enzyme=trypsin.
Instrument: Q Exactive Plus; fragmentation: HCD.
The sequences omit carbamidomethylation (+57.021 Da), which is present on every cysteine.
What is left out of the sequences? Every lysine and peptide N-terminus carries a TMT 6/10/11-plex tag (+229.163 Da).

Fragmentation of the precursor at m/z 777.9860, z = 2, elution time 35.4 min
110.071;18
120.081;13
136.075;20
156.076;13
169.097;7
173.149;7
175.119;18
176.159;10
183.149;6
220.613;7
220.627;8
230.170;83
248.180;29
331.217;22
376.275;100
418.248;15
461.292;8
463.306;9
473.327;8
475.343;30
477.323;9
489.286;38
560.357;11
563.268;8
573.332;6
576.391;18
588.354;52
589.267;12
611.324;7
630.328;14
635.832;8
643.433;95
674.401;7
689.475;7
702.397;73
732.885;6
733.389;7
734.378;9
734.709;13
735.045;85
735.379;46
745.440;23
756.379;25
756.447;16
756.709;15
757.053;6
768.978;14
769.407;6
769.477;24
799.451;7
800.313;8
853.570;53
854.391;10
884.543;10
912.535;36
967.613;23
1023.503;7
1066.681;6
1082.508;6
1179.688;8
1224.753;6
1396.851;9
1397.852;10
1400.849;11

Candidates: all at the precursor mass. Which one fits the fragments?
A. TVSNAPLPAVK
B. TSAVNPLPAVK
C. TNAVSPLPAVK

B fits best.

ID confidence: firm
Fragment assignments: 376.275 -> y1, 475.343 -> y2, 643.433 -> y4, 853.570 -> y6, 967.613 -> y7, 1066.681 -> y8, 1224.753 -> y10, 331.217 -> b1, 418.248 -> b2, 489.286 -> b3, 588.354 -> b4, 702.397 -> b5, 799.451 -> b6, 912.535 -> b7, 1179.688 -> b10, 461.292 -> a3, 560.357 -> a4, 674.401 -> a5, 884.543 -> a7, 768.978 -> p-H2O²⁺, 769.477 -> p-NH3²⁺, 169.097 -> internal PA, 230.170 -> whole tag